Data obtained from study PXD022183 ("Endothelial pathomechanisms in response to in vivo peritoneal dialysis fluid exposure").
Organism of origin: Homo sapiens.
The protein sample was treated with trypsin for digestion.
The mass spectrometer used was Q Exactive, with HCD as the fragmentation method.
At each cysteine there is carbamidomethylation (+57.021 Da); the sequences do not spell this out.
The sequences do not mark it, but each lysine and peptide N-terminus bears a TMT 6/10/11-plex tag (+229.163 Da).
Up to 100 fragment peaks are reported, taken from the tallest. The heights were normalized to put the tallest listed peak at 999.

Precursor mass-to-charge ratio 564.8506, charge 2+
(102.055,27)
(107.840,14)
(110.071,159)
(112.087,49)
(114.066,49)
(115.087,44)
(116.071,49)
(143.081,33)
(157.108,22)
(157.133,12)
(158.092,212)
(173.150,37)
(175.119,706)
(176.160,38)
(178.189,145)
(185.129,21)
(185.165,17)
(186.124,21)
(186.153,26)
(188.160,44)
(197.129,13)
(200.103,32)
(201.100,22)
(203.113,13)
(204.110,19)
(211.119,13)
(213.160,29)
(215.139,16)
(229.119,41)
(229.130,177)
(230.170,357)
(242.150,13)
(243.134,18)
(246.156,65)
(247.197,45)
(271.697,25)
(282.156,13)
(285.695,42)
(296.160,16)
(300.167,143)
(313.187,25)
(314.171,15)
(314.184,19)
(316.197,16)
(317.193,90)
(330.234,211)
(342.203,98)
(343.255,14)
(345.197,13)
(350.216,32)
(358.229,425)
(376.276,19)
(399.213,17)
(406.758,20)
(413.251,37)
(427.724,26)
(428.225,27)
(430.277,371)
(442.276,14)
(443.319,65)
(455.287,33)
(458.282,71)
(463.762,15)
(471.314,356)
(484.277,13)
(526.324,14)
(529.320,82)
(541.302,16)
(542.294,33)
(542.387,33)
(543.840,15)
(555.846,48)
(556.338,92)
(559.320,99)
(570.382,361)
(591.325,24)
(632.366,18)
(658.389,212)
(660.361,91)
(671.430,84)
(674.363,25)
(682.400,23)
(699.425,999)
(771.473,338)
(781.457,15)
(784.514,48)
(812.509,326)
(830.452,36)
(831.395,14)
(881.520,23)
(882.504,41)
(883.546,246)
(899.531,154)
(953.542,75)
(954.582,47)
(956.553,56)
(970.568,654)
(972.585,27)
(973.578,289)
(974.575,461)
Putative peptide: QLVEIAAR
ID confidence: confident, 99%
Other candidates: nothing close
Chemical formula: C47[13C]4H90N13[15N]O14
Mass error: +0.1 ppm
Explained intensity: 67%
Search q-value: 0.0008
Protein's organism: Homo sapiens
Precursor neutral mass: 1127.687 Da
Labelled peaks:
  699.43 b4
  175.12 y1
  358.23 b1
  430.28 y4
  570.38 b3
  230.17 intact tag
  471.31 b2
  771.47 y7
  812.51 b5
  883.55 b6
  658.39 y6
  158.09 y1-NH3
  330.23 a1
  229.13 y2-NH3
  300.17 y3-NH3
  559.32 y5
  342.20 int LVE
  556.34 parent-NH3²⁺
  317.19 y3
  671.43 a4
  443.32 a2
  246.16 y2
  112.09 R-NH3 immonium
  784.51 a5
  555.85 parent-H2O²⁺
  954.58 b7
  115.09 int AA-CO
  229.12 int VE
  413.25 y4-NH3
  542.29 y5-NH3
  143.08 int AA
  455.29 int LVEI
  542.39 a3
  213.16 int LV
  102.06 E immonium
  682.40 b4-NH3
  157.11 y1-H2O
  185.13 int IA
  243.13 int EI
  185.17 int LV-CO
  215.14 int EI-CO
  296.16 int EIA-H2O
  314.17 int EIA
  157.13 int IA-CO